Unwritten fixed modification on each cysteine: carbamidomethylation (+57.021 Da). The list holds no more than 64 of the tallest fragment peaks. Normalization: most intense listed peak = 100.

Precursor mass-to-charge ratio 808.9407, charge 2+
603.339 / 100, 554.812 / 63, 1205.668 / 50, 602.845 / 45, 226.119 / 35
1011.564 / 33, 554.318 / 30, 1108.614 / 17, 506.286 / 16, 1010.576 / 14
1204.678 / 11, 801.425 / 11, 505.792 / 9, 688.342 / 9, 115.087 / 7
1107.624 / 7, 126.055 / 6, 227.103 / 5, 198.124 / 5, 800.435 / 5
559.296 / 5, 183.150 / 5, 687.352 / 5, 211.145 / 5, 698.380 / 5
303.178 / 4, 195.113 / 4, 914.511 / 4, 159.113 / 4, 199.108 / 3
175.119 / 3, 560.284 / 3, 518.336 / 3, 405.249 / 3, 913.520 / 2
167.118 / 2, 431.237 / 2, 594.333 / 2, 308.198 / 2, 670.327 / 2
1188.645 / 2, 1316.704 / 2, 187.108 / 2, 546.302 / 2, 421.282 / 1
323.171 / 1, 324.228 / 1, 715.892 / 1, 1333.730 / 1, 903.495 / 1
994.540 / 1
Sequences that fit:
1) SVPQPPPLLQ[Deamidated]QQQR (confidence 0.80)
2) SVPQPPPLLQQ[Deamidated]QQR (confidence 0.15)
Localization is not certain.
From protein: CUGBP Elav-like family member 5 (CELF5, Q8N6W0)
Position in protein: 381-394
Organism: Homo sapiens
Measured neutral mass: 1615.867 Da
Marked peaks, taking the likeliest candidate: 159.113 = a2, 167.118 = internal PP-CO, 175.119 = y1, 183.150 = internal PL-CO, 187.108 = b2, 195.113 = internal PP, 198.124 = internal PQ-CO, 211.145 = internal PL, 226.119 = internal PQ, 303.178 = y2, 308.198 = internal PPL, 323.171 = internal PQP, 324.228 = internal PLL, 405.249 = internal PPPL, 421.282 = internal PPLL, 431.237 = y3, 506.286 = y8²⁺, 518.336 = internal PPPLL, 546.302 = y9-NH3²⁺, 554.812 = y9²⁺, 559.296 = y4, 603.339 = y10²⁺, 688.342 = y5, 715.892 = y12²⁺, 800.435 = parent-NH3²⁺, 801.425 = y6, 914.511 = y7, 994.540 = y8-NH3, 1011.564 = y8, 1108.614 = y9, 1188.645 = y10-NH3, 1205.668 = y10, 1316.704 = y11-NH3, 1333.730 = y11

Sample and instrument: Sample from Homo sapiens. Fragmented using HCD.